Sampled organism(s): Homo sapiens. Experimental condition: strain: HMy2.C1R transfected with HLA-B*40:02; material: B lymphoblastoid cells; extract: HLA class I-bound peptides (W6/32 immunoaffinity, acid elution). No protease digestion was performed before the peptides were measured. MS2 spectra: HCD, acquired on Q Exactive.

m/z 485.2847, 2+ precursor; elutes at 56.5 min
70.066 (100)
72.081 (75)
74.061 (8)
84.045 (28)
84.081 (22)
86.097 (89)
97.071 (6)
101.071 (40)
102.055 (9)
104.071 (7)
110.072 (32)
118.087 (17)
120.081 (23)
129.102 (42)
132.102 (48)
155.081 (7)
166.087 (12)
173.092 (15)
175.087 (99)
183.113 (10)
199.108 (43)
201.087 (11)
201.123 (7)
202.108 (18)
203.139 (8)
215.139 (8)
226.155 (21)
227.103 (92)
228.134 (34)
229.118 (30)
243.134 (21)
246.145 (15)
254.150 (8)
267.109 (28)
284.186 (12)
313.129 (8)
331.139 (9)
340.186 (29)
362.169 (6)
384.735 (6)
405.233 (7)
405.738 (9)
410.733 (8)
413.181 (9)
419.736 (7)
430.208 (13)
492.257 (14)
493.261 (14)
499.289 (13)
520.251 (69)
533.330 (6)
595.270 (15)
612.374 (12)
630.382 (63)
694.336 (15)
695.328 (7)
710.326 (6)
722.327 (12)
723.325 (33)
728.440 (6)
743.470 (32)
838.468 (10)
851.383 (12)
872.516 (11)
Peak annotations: 132.102: y1, 203.139: y2, 405.233: y4, 533.330: y5, 630.382: y6, 743.470: y7, 872.516: y8, 227.103: b2, 340.186: b3, 838.468: b8, 419.736: b8++, 612.374: y6-H2O, 410.733: b8-H2O++, 199.108: a2, 499.289: int PKTTA, 70.066: imm P, 74.061: imm T, 84.045: imm E-H2O, 84.081: imm K-NH3, 86.097: imm L/I, 102.055: imm E
Likeliest peptide: PELPKTTAL, very likely, 95%
Molecular formula: C44H76N10O14 | Monoisotopic mass: 968.5542 Da | Explained intensity: 43% | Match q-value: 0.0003 | Protein: Protein SON (SON, P18583) | Protein positions: 362-370